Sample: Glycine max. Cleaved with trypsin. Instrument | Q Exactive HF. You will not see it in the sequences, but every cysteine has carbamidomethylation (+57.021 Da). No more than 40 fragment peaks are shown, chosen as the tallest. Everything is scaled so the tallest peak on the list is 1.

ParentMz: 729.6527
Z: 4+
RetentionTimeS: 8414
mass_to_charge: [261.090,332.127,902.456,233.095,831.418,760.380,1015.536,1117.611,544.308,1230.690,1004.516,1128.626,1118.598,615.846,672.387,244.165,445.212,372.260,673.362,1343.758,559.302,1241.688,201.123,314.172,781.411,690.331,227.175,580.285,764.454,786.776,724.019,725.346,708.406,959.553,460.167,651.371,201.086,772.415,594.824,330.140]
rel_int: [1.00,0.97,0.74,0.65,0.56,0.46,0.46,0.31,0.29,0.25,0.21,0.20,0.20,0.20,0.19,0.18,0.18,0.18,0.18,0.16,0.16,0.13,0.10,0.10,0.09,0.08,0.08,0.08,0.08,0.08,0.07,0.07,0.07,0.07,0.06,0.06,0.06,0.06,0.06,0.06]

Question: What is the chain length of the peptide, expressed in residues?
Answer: Number of residues: 27.

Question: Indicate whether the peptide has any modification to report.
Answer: No, there is none to report.

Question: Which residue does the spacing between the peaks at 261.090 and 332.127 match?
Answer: The gap comes to 71.037. The residue that fits is alanine (A), residue mass 71.037.

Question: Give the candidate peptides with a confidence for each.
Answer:
1. MEALLSQNIHPVDILLLLAASEGDKPK	99%

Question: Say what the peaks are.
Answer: 201.086 = int(EA) | 201.123 = int(LS) | 227.175 = int(LL) | 233.095 = a2 | 244.165 = y2 | 261.090 = b2 | 314.172 = int(EAL) | 330.140 = int(SQN) | 332.127 = b3 | 372.260 = y3 | 445.212 = b4 | 544.308 = y5 | 760.380 = y7 | 781.411 = b14 2+ | 786.776 = y22 3+ | 831.418 = y8 | 902.456 = y9 | 1015.536 = y10 | 1128.626 = y11

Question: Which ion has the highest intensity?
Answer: The annotation at m/z 261.090 is b2, which stands for the first 2 residues (ME), charge 1+.

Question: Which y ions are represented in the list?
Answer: y2, y3, y5, y7, y8, y9, y10, y11 and y22.